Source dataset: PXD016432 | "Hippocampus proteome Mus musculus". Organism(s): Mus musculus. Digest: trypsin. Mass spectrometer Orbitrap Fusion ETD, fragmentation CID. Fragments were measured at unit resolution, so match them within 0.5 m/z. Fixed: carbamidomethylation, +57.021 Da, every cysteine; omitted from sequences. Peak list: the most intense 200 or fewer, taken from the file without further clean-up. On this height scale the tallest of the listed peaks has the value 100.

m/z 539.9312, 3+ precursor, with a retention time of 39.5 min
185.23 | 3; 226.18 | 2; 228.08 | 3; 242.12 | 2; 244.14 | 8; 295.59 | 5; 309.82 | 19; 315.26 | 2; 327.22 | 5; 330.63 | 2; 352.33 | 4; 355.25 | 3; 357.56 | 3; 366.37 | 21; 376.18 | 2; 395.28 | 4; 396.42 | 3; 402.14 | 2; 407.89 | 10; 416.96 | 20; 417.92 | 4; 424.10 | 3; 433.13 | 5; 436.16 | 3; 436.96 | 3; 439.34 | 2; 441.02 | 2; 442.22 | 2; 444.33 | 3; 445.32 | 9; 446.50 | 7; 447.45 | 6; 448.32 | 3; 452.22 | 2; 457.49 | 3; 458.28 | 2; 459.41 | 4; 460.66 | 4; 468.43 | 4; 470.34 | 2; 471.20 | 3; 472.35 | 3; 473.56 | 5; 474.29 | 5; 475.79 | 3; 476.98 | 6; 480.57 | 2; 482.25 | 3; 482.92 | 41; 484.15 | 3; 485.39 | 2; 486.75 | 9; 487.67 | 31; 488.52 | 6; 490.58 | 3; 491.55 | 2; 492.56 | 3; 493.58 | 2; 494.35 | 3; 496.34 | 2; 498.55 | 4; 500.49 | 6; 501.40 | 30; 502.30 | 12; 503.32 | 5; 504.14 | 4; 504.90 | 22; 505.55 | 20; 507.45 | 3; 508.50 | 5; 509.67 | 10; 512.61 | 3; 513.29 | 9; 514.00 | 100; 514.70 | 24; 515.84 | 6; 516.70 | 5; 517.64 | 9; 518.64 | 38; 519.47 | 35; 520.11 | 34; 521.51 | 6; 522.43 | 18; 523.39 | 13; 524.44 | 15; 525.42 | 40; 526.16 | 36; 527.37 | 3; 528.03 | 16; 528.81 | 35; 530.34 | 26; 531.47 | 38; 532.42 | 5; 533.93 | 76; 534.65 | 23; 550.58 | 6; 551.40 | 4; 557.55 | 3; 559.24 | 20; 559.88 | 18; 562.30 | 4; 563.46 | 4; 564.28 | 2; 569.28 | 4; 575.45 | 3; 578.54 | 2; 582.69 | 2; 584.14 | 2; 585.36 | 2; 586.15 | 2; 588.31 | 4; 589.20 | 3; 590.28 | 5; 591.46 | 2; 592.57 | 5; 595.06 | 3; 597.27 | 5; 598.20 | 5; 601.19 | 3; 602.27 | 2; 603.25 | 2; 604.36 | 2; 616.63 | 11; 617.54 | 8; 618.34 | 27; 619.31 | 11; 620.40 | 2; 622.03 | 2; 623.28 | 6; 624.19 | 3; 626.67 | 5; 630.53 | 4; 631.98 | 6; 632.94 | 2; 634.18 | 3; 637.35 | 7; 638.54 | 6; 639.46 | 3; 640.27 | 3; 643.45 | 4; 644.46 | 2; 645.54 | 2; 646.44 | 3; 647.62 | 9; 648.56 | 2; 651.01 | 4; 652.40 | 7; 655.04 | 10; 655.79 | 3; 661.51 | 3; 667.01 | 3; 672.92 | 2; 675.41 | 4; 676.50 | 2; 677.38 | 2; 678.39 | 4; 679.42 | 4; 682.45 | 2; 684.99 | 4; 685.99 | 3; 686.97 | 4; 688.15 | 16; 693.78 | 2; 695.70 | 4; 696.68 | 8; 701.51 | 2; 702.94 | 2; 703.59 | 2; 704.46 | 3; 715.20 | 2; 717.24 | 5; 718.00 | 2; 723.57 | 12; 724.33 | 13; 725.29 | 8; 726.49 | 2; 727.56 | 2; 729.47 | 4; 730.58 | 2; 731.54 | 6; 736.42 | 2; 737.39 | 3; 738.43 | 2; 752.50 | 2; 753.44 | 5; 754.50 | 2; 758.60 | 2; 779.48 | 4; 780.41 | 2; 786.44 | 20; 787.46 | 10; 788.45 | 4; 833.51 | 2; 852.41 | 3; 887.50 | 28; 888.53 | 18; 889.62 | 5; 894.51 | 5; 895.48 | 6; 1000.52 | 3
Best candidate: (+43.01)-EHNGHITGIDWAPK - 70%
Matched peaks:
315.26 y3
501.40 y4
786.44 y7
887.50 y8
655.04 y12++
723.57 y13++
482.92 y13+++
618.34 b5
309.82 b5++
366.37 b6++
416.96 b7++
445.32 b8++
559.24 b10++
688.15 b12++
407.89 b7-H2O++
533.93 precursor-H2O+++
502.30 y4 isotope
619.31 b5 isotope
787.46 y7 isotope
888.53 y8 isotope